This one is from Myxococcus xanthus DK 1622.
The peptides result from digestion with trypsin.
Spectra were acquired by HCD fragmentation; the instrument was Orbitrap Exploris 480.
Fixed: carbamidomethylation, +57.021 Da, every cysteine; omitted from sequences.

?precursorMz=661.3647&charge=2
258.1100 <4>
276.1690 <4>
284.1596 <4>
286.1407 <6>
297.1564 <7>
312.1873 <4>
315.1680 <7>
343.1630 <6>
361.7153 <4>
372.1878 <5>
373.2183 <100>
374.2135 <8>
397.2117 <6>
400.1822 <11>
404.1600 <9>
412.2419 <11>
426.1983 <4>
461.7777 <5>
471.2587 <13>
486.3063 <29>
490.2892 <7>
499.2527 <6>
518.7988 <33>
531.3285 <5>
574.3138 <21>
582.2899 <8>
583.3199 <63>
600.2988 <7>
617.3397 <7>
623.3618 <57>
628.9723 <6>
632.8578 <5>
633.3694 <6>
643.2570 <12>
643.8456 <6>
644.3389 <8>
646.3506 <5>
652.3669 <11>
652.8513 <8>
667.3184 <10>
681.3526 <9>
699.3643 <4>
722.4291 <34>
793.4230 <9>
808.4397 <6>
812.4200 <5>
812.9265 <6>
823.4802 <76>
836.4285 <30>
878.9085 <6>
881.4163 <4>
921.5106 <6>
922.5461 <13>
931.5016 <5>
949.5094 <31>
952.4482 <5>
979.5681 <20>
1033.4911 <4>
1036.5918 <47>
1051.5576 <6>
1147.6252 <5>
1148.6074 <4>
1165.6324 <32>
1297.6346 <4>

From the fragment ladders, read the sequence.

Neutral precursor mass: 1320.715 Da, from m/z 661.3647 at charge 2+.

Beginning at water plus a proton (19.018), read the y ions from the C-terminus:
y2 276.1690: +257.1512 = a gap that fits E + K, or R + T (order open)
y3 373.2183: +97.0493 = P
y4 486.3063: +113.0880 = L/I
y5 623.3618: +137.0555 = H
y6 722.4291: +99.0673 = V
y7 823.4802: +101.0511 = T
y8 922.5461: +99.0659 = V
y9 979.5681: +57.0220 = G
y10 1036.5918: +57.0237 = G
y11 1165.6324: +129.0406 = E
Beyond the last y ion, up to the whole peptide (MH+): 156.09 = a gap that fits R, or G + V (order open)

From the N-terminus, the b series, with one proton (1.007) as its origin:
b? 286.1407: +285.1334 = a gap that fits E + R, or V + W (order open)
b? 343.1630: +57.0223 = G
b? 400.1822: +57.0192 = G
b? 499.2527: +99.0705 = V
b? 600.2988: +101.0461 = T
b? 699.3643: +99.0655 = V
b? 836.4285: +137.0642 = H
b? 949.5094: +113.0809 = L/I
b? 1147.6252: +198.1158 = a gap that fits P + T (order open)
From the last b ion up to MH+ less water: 156.09 = R

Between the cleavages of b 1147.6252 and y 276.1690, by the precursor mass: 101.06 = T

Reading, N- to C-terminus: <gap 156.09>EGGVTVHLPTR (unresolved stretches are given as masses). Mass does not tell L from I, so L stands for either.

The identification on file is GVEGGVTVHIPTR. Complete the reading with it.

GV weighs 156.090, for the gap of 156.09.
The peptide's calculated mass is 1320.715 Da.

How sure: 99%
Interpreted peaks: y2 = 276.1690, b3 = 286.1407, a4 = 315.1680, b4 = 343.1630, y6 2+ = 361.7153, a5 = 372.1878, y3 = 373.2183, b5 = 400.1822, y7 2+ = 412.2419, y8 2+ = 461.7777, a6 = 471.2587, y4 = 486.3063, y9 2+ = 490.2892, b6 = 499.2527, y10 2+ = 518.7988, b12 2+ = 574.3138, b7-H2O = 582.2899, y11 2+ = 583.3199, b7 = 600.2988, y5 = 623.3618, y12 2+ = 632.8578, parent-H2O 2+ = 652.3669, parent-NH3 2+ = 652.8513, b8-H2O = 681.3526, b8 = 699.3643, y6 = 722.4291, y7 = 823.4802, b9 = 836.4285, a10 = 921.5106, y8 = 922.5461, b10-H2O = 931.5016, b10 = 949.5094, y9 = 979.5681, y10 = 1036.5918, b12 = 1147.6252, y11-NH3 = 1148.6074, y11 = 1165.6324